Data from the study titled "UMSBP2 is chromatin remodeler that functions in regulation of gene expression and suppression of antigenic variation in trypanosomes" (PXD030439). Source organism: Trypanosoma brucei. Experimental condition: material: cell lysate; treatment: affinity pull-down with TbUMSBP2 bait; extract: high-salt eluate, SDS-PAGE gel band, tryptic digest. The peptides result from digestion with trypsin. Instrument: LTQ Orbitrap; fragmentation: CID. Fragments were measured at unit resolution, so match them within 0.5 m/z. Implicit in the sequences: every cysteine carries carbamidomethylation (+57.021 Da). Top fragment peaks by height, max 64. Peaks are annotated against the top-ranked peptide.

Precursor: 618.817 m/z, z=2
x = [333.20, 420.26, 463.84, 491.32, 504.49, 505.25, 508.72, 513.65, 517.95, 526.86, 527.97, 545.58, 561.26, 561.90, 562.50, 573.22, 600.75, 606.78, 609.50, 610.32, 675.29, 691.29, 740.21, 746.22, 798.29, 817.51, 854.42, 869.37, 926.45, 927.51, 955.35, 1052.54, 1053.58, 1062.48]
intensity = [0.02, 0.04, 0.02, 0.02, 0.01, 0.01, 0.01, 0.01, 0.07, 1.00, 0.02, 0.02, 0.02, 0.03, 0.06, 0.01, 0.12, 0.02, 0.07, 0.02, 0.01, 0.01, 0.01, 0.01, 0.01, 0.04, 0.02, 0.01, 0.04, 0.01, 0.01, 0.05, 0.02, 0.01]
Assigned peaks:
m/z 420.26: y4
m/z 854.42: y8
m/z 1052.54: y10 +PT
m/z 526.86: y10(2+)
m/z 817.51: b8
m/z 517.95: y10-H2O(2+)
m/z 1053.58: y10 M+1
Likeliest peptide: LAPTYEAASTGR (confidence 99%)
Elemental formula: C53H85N15O19 | Monoisotopic mass: 1235.6146 Da | Organism: Trypanosoma brucei | Order not shown by the fragments: L1-A2, P3-T4, Y5-A8, S9-R12